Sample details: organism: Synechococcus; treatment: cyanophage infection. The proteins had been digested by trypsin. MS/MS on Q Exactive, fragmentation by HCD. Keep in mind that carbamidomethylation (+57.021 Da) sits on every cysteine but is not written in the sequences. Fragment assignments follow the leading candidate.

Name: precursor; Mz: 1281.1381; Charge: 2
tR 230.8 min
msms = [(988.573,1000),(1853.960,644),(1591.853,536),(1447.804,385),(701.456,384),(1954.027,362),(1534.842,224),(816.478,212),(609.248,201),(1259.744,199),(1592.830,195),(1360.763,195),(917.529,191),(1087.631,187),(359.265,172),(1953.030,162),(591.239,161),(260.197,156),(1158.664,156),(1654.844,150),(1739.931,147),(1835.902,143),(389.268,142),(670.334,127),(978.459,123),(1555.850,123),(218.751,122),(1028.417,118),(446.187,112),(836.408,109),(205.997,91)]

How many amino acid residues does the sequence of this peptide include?
Peptide length = 26 residues.

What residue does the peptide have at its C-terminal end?
Lysine, written K.

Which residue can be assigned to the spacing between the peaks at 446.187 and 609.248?
With a residue mass of 163.063, tyrosine (Y) matches the gap of 163.061.

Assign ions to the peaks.
260.197 y2 | 359.265 y3 | 446.187 b5 | 591.239 b6-H2O | 609.248 b6 | 701.456 y7 | 816.478 y8 | 917.529 y9 | 988.573 y10 | 1087.631 y11 | 1158.664 y12 | 1259.744 y13 | 1360.763 y14 | 1447.804 y15 | 1534.842 y16 | 1591.853 y17 | 1835.902 y19-H2O | 1853.960 y19 | 1953.030 y20 | 1954.027 y20 iso1

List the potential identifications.
1. DTTAGYVDFGSSTTAVATN(deam)GATIVLK (prob. 99%)